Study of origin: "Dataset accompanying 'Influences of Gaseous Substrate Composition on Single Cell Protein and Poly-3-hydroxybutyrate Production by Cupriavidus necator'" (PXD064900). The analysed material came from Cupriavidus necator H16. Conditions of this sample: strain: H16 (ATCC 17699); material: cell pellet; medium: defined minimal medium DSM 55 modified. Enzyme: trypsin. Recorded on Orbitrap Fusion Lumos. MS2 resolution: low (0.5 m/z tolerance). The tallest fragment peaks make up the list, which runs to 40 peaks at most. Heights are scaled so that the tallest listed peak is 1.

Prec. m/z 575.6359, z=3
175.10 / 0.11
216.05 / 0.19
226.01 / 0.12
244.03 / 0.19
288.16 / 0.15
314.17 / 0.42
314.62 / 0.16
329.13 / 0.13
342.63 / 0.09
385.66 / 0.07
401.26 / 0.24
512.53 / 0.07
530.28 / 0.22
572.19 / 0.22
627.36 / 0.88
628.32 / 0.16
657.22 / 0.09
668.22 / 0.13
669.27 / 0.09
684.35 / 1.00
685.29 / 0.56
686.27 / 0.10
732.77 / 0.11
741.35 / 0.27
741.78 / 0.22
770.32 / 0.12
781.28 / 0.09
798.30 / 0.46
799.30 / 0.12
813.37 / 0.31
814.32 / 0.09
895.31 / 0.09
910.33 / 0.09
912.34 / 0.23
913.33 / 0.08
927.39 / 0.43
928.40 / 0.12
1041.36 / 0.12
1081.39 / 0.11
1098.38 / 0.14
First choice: NEGRDILNEGPEILR
Confidence: very high
Could also be: none
Molecular formula: C72H121N23O26 | Precursor mass error: +0.3 ppm | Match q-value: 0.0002
Identified fragments:
175.10 / 0.11 = y1
216.05 / 0.19 = a2
226.01 / 0.12 = b2-H2O
244.03 / 0.19 = b2
288.16 / 0.15 = y2
314.17 / 0.42 = y5²⁺
314.62 / 0.16 = ?
329.13 / 0.13 = ?
342.63 / 0.09 = y6²⁺
385.66 / 0.07 = ?
401.26 / 0.24 = y3
512.53 / 0.07 = ?
530.28 / 0.22 = y4
572.19 / 0.22 = b5
627.36 / 0.88 = y5
628.32 / 0.16 = y5 isotope
657.22 / 0.09 = ?
668.22 / 0.13 = b6-NH3
669.27 / 0.09 = ?
684.35 / 1.00 = y6
685.29 / 0.56 = ?
686.27 / 0.10 = ?
732.77 / 0.11 = ?
741.35 / 0.27 = y13²⁺
741.78 / 0.22 = ?
770.32 / 0.12 = ?
781.28 / 0.09 = ?
798.30 / 0.46 = b7
799.30 / 0.12 = b7 isotope
813.37 / 0.31 = y7
814.32 / 0.09 = y7 isotope
895.31 / 0.09 = ?
910.33 / 0.09 = ?
912.34 / 0.23 = b8
913.33 / 0.08 = b8 isotope
927.39 / 0.43 = y8
928.40 / 0.12 = y8 isotope
1041.36 / 0.12 = b9
1081.39 / 0.11 = b10-NH3
1098.38 / 0.14 = b10